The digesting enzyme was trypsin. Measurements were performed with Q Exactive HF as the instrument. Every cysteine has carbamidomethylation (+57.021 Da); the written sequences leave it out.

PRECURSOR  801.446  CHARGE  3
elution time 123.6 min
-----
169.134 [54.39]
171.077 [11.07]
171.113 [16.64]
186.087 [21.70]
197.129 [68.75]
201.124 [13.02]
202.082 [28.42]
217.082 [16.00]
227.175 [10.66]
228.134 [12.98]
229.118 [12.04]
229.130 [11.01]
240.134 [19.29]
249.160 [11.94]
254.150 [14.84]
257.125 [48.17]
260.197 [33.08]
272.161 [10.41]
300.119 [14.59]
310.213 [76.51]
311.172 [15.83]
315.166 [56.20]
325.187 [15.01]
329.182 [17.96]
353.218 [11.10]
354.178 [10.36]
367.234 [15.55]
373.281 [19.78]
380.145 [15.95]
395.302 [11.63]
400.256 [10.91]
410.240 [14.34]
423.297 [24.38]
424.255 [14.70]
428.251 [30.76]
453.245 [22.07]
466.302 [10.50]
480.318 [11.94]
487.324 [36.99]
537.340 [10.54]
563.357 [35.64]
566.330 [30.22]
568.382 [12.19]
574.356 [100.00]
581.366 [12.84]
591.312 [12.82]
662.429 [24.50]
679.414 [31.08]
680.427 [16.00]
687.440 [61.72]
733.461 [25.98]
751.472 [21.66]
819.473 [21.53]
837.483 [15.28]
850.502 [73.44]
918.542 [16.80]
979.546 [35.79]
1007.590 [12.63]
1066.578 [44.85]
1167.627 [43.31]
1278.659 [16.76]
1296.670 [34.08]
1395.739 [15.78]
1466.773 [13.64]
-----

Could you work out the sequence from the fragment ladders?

Precursor: m/z 801.446; charge: 3+; neutral mass: 2401.316 Da.

y ions: C-terminus first, starting mass water plus a proton (19.018):
y2 260.197: +241.179 = a gap that may be K + L/I (this step gives no order)
y3 373.281: +113.084 = L/I
y4 487.324: +114.043 = N
y5 574.356: +87.032 = S
y6 687.440: +113.084 = L/I
y7 850.502: +163.062 = Y
y8 979.546: +129.044 = E
y9 1066.578: +87.032 = S
y10 1167.627: +101.049 = T
y11 1296.670: +129.043 = E
y12 1395.739: +99.069 = V
y13 1466.773: +71.034 = A
From the last y ion to the intact peptide (MH+): 935.55 = a stretch that the mass alone does not identify

Reading from the N-terminal end, the b series starts at a proton (1.007):
b(n) 257.125: +256.118 = perhaps Q + Q
b(n) 354.178: +97.053 = P
b(n) 453.245: +99.067 = V
b(n) 566.330: +113.085 = L/I
b(n) 679.414: +113.084 = L/I
b(n) 837.483: +158.069 = a gap that may be A + S, or G + T (this step gives no order)
b(n) 1007.590: +170.107 = a gap that may be A + V, or G + L/I (this step gives no order)

The complement of y 1466.773 lies 99.07 from b 837.483: V

What the steps support is <256.118>PVLL<158.069>VAVETSEYLSNL<241.179>; they leave the rest open. Any L could be I.

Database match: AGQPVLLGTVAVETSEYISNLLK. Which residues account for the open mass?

The gap of 256.118 is AGQ, calculated 256.117.
The gap of 158.069 is GT, calculated 158.069.
The gap of 241.179 is LK, calculated 241.179.
Total: 2401.310 Da calculated, 2401.316 Da from the precursor.

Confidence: 99%
Fragment ions:
y2: 260.197
y3: 373.281
y4: 487.324
y5: 574.356
y6: 687.440
y7: 850.502
y8: 979.546
y9: 1066.578
y10: 1167.627
y11: 1296.670
y12: 1395.739
y13: 1466.773
b3: 257.125
b4: 354.178
b5: 453.245
b6: 566.330
b7: 679.414
b9: 837.483
b11: 1007.590
y11-H2O: 1278.659
b9-H2O: 819.473
b10-H2O: 918.542
a3: 229.130
internal PV-CO: 169.134
internal LG: 171.113
internal GQ: 186.087
internal PV: 197.129
internal TV: 201.124
internal SN: 202.082
internal SE: 217.082
internal LL: 227.175
internal NL: 228.134
internal VE: 229.118
internal LGT-H2O: 254.150
internal LGT: 272.161
internal PVL: 310.213
internal ISN: 315.166
internal QPV: 325.187
internal GTVA: 329.182
internal SEY: 380.145
internal PVLL: 423.297
internal ISNL: 428.251
internal PVLLG: 480.318
internal PVLLGT: 581.366